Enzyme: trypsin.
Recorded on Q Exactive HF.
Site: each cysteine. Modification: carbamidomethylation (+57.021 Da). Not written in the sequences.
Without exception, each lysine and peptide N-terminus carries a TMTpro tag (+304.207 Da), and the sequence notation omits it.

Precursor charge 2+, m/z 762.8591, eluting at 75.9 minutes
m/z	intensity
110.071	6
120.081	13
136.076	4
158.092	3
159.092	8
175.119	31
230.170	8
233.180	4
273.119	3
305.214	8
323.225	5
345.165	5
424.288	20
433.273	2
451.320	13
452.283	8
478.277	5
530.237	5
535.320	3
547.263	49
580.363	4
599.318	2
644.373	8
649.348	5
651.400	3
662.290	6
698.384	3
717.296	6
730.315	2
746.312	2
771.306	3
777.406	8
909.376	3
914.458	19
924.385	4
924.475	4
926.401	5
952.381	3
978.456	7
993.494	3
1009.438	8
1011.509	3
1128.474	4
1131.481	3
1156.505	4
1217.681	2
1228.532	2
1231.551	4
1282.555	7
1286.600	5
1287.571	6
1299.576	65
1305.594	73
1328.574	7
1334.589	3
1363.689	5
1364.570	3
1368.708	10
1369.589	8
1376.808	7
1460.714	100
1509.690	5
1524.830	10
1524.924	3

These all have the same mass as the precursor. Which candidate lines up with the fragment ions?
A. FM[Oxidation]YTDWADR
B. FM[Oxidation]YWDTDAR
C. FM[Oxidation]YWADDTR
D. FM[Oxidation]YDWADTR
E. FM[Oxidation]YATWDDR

A, namely FM[Oxidation]YTDWADR.

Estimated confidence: high
Annotation:
ion	m/z
imm. F	120.081
imm. Y	136.076
y1-NH3	158.092
imm. W	159.092
y1	175.119
y2-NH3	273.119
cleaved tag	305.214
a1	424.288
b1	452.283
y4-NH3	530.237
b2-CH4SO	535.320
y4	547.263
b2	599.318
y5	662.290
b3-CH4SO	698.384
y6-NH3	746.312
y7-NH3	909.376
b5-CH4SO	914.458
y7	926.401
b5	978.456
y8-CH4SO	1009.438
b8-CH4SO	1286.600